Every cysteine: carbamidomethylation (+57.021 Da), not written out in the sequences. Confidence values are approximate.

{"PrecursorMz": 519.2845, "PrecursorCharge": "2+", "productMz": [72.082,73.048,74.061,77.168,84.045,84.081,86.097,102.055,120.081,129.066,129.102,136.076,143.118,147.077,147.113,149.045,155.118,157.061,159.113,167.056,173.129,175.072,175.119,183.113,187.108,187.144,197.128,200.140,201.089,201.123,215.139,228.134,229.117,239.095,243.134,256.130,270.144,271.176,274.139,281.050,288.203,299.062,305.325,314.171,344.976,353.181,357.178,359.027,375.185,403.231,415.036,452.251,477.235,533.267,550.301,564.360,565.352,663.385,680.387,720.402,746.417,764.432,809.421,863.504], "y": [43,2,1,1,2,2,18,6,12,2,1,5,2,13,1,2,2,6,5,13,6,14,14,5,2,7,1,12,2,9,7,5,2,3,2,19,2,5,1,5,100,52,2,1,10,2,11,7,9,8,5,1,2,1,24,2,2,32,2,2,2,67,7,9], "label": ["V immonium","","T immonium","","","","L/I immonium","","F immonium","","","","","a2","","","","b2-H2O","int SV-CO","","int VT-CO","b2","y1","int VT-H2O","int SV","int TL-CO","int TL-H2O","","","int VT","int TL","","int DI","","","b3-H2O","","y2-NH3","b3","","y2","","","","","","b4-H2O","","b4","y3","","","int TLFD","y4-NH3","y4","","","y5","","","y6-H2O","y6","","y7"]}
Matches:
1. SSVTLFDIR (confidence 0.50)
2. SSVTIFDLR (confidence 0.50)
These differ only by I and L, which have the same mass.
Observed mass: 1036.554 Da

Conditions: Sample species: Verticillium dahliae JR2. Experimental condition: strain: JR2; material: mycelium; medium: potato dextrose medium; time: 72 h growth; extract: GFP-Trap affinity pull-down. The peptides come from proteins digested with trypsin. Instrument = Q Exactive HF. Charge deconvolution was applied to those fragments whose charge was readable.